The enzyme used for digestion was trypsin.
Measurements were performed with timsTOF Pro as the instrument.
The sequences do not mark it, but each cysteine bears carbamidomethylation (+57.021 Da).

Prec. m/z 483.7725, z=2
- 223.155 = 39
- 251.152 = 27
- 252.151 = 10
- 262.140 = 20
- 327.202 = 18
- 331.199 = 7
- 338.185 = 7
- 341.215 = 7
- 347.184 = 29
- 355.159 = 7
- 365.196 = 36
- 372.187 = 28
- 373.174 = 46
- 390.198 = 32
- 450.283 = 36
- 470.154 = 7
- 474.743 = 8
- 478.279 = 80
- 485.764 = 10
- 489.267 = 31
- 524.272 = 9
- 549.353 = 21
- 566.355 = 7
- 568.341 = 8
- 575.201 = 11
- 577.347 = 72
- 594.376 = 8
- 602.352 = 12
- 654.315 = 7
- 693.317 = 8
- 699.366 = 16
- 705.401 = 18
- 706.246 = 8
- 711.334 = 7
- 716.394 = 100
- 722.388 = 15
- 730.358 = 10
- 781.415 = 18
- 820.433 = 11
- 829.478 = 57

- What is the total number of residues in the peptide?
  Its length is 8 residues.

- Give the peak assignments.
  223.155 a2; 251.152 b2; 262.140 y2; 327.202 internal-NIV; 347.184 b3-H2O; 365.196 b3; 372.187 y3-H2O; 373.174 y3-NH3; 390.198 y3; 450.283 a4; 478.279 b4; 489.267 y4; 549.353 a5; 577.347 b5; 602.352 y5; 699.366 y6-NH3; 705.401 b6; 716.394 y6; 820.433 b7; 829.478 y7

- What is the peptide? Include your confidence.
  HINIVQDK, probability 99%